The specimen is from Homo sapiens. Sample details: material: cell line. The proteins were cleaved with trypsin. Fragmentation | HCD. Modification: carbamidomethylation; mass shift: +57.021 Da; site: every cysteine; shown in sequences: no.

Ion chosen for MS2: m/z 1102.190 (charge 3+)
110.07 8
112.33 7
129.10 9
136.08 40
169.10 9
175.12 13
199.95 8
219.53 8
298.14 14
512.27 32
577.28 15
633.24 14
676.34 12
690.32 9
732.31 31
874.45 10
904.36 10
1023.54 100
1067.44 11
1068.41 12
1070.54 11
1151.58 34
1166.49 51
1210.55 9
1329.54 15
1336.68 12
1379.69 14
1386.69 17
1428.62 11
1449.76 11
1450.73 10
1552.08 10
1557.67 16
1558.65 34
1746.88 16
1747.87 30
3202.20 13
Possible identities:
* NSMYHVGDYVYVEPAEAN[+0.9840]LQPHIVCIER (confidence 80%)
* NSMYHVGDYVYVEPAEANLQ[+0.9840]PHIVCIER (confidence 10%)
* NSMYHVGDYVYVEPAEANLQPHIVCIER at M+1 (confidence 5%)
Protein match: Protein polybromo-1 (PBRM1, Q86U86); Location: 955-982; Taxon: Homo sapiens; Observed mass: 3303.548 Da
Peak labels (best match): y1 at 175.12 | y4 at 577.28 | y5 at 676.34 | y8 at 1023.54 | y8(2+) at 512.27 | y9 at 1151.58 | y11 at 1379.69 | y12 at 1450.73 | y15 at 1747.87 | y15(2+) at 874.45 | y23(2+) at 1336.68 | b5 at 633.24 | b6 at 732.31 | b8 at 904.36 | b9 at 1067.44 | b10 at 1166.49 | b11 at 1329.54 | b12 at 1428.62 | b13 at 1557.67 | int(PA) at 169.10 | int(EPA) at 298.14 | immonium H at 110.07 | immonium Y at 136.08